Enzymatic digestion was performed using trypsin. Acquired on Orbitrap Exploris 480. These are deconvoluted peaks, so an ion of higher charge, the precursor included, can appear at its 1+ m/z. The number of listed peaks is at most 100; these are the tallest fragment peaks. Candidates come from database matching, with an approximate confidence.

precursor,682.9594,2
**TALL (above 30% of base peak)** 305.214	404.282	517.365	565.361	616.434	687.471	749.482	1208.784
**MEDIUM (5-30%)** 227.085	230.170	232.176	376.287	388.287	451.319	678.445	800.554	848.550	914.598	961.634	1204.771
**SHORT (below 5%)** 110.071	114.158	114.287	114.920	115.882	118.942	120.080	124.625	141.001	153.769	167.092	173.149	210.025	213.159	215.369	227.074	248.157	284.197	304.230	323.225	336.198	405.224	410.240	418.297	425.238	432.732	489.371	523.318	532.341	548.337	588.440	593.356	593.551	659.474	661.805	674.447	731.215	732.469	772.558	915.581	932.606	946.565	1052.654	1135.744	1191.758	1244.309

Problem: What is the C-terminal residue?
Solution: It is lysine (K).

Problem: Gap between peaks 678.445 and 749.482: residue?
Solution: The gap amounts to 71.037; the matching residue is alanine (A) at residue mass 71.037.

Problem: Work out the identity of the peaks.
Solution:
- 213.159: int. IV
- 284.197: int. IVA
- 305.214: intact tag
- 376.287: a1
- 404.282: b1
- 451.319: y1
- 489.371: a2
- 517.365: b2
- 548.337: y2-NH3
- 565.361: y2
- 588.440: a3
- 616.434: b3
- 659.474: a4
- 674.447: precursor-NH3++
- 678.445: y3
- 687.471: b4
- 749.482: y4
- 772.558: a5
- 800.554: b5
- 848.550: y5
- 914.598: b6
- 961.634: y6

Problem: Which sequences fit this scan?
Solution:
#1 [+304.2071]-VIVAINK[+304.2071], 0.99

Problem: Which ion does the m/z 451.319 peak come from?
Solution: That's y1 at m/z 451.319, in other words the last residue (K), charge 1+.

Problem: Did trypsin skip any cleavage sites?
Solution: Missed cleavages: none.